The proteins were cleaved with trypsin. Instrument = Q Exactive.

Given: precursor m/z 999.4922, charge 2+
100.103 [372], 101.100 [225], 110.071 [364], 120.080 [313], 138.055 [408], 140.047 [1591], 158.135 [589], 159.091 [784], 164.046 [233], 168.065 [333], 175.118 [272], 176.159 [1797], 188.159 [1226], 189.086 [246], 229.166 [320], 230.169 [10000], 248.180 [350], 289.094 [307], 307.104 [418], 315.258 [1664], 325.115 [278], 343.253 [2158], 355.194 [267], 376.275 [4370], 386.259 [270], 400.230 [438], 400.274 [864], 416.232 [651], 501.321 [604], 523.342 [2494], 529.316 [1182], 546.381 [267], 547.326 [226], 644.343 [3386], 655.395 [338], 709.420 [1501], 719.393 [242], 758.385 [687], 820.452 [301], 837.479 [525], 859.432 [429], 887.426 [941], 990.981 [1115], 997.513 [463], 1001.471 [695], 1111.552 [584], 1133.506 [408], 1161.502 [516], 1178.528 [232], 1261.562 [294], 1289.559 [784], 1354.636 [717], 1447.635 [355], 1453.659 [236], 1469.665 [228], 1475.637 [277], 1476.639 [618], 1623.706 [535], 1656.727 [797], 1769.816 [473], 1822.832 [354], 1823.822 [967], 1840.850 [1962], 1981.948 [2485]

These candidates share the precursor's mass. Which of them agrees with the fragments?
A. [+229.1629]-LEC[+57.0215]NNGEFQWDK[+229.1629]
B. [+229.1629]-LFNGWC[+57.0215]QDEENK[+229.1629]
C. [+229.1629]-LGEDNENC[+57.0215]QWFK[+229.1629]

[+229.1629]-LGEDNENC[+57.0215]QWFK[+229.1629], candidate C. Matching b and y ions: 2 for A, 2 for B and 18 for C.

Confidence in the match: 99%
Peak assignments:
376.275	y1
523.342	y2
709.420	y3
837.479	y4
997.513	y5
1111.552	y6
1354.636	y8
1469.665	y9
343.253	b1
400.274	b2
529.316	b3
644.343	b4
758.385	b5
887.426	b6
1001.471	b7
1161.502	b8
1289.559	b9
1475.637	b10
820.452	y4-NH3
315.258	a1
501.321	a3
859.432	a6
1133.506	a8
1261.562	a9
1447.635	a10
990.981	precursor-NH3++
289.094	C[+57.0215]Q internal
120.080	imm. F
159.091	imm. W
230.169	cleaved tag